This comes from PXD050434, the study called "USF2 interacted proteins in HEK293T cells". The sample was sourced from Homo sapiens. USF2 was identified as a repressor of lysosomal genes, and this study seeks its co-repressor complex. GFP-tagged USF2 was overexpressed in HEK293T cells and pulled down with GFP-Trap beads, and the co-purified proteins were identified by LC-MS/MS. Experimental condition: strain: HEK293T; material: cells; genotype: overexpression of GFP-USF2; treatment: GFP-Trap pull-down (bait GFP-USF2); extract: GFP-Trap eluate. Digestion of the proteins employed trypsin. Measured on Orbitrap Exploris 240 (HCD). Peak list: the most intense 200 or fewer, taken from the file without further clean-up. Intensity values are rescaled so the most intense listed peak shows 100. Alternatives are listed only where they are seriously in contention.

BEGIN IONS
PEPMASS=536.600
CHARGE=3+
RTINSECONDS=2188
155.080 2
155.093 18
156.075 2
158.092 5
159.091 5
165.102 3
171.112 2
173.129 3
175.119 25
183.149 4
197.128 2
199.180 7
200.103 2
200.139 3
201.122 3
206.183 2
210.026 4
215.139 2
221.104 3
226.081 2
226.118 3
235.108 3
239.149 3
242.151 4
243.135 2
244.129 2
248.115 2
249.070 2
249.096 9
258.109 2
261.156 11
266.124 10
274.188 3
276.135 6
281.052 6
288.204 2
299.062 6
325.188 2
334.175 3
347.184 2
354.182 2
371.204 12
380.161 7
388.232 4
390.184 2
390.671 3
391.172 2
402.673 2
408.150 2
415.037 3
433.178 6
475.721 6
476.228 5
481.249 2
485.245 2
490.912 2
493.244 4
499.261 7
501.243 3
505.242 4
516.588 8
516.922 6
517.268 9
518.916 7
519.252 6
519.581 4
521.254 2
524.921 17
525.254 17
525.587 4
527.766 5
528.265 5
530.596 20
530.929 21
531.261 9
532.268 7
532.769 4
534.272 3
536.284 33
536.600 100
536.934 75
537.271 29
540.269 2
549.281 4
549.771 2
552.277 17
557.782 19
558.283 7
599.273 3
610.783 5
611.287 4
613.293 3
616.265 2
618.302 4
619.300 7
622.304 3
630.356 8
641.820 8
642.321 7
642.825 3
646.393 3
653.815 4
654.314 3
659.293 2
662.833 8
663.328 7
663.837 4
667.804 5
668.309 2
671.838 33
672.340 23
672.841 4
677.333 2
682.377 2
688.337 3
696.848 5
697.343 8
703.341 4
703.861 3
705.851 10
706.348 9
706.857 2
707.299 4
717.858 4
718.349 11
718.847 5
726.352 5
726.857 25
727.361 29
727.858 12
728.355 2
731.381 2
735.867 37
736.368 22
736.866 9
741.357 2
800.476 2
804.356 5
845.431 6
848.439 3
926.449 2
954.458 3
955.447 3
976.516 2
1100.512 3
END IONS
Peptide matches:
#1 HQVEYLGLLENVR with a calcium ion in place of two protons (+37.947 Da); the site is not settled [90%]
Protein: Unconventional myosin-Id (MYO1D, O94832)
Observed mass: 1606.778 Da
Annotation:
* 175.119 = y1
* 274.188 = y2
* 388.232 = y3
* 517.268 = y4
* 630.356 = y5
* 622.304 = y10++
* 671.838 = y11++
* 735.867 = y12++
* 490.912 = y12+++
* 266.124 = b2
* 433.178 = b7++
* 610.783 = b10++
* 667.804 = b11++
* 158.092 = y1-NH3
* 371.204 = y3-NH3
* 499.261 = y4-H2O
* 613.293 = y10-H2O++
* 662.833 = y11-H2O++
* 726.857 = y12-H2O++
* 727.361 = y12-NH3++
* 248.115 = b2-H2O
* 249.096 = b2-NH3
* 347.184 = b3-H2O
* 659.293 = b11-NH3++
* 530.596 = precursor-H2O+++
* 536.600 = precursor+++
* 171.112 = int(LG)
* 215.139 = int(LE-CO)
* 243.135 = int(LE)
* 334.175 = int(YLG)
* 530.929 = precursor-H2O+++ iso1
* 531.261 = precursor-H2O+++ iso2
* 536.934 = precursor+++ iso1
* 537.271 = precursor+++ iso2
* 611.287 = b10++ iso1
* 668.309 = b11++ iso1
* 672.340 = y11++ iso1
* 672.841 = y11++ iso2
* 727.858 = y12-NH3++ iso1
* 728.355 = y12-NH3++ iso2
* 736.368 = y12++ iso1
* 736.866 = y12++ iso2